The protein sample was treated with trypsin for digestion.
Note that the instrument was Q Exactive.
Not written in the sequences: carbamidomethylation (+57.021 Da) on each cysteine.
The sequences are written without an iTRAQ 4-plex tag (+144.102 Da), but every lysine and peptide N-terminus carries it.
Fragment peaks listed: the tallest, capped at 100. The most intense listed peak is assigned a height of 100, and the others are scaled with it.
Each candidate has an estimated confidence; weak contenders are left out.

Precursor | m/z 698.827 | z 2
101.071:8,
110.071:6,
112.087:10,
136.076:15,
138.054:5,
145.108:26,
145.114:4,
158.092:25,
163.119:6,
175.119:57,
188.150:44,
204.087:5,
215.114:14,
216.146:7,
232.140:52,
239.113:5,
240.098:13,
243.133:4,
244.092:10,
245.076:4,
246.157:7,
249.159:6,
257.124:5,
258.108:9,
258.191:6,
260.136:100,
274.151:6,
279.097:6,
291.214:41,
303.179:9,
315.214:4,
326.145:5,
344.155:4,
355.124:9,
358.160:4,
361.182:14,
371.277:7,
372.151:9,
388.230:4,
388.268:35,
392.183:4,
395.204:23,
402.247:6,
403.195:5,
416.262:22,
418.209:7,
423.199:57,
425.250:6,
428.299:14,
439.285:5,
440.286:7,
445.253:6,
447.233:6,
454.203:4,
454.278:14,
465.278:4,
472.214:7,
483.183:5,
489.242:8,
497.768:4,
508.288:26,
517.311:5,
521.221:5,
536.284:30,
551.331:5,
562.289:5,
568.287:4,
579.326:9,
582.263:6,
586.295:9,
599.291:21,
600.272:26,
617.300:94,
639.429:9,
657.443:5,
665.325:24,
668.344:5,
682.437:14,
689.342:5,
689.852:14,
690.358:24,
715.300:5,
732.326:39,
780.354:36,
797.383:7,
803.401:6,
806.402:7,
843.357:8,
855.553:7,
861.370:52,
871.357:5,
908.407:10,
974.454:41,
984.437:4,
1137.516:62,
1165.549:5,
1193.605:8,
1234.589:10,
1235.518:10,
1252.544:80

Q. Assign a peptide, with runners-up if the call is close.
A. DYLEDQQEGR
Certainty: 99%

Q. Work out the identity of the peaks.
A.
101.071 imm. Q
112.087 imm. R-NH3
136.076 imm. Y
145.108 cleaved tag
158.092 y1-NH3
175.119 y1
215.114 y2-NH3
232.140 y2
240.098 internal-QE-H2O
243.133 internal-LE
244.092 internal-DQ
245.076 internal-ED
257.124 internal-QQ
258.108 internal-QE
260.136 b1
344.155 y3-NH3
358.160 internal-LED
361.182 y3
372.151 internal-DQQ
395.204 a2
423.199 b2
472.214 y4-NH3
489.242 y4
508.288 a3
521.221 internal-YLED
536.284 b3
599.291 y5-H2O
600.272 y5-NH3
617.300 y5
665.325 b4
715.300 y6-NH3
732.326 y6
780.354 b5
843.357 y7-H2O
861.370 y7
908.407 b6
974.454 y8
1137.516 y9

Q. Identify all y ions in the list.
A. y1, y2, y3, y4, y5, y6, y7, y8 and y9.

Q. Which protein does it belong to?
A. Squalene synthase (Fdft1, P53798), residues 219 to 228 (not unique: other genes encoding it, 1).

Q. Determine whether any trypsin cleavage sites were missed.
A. No, none.

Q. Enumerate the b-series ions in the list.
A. b1, b2, b3, b4, b5 and b6.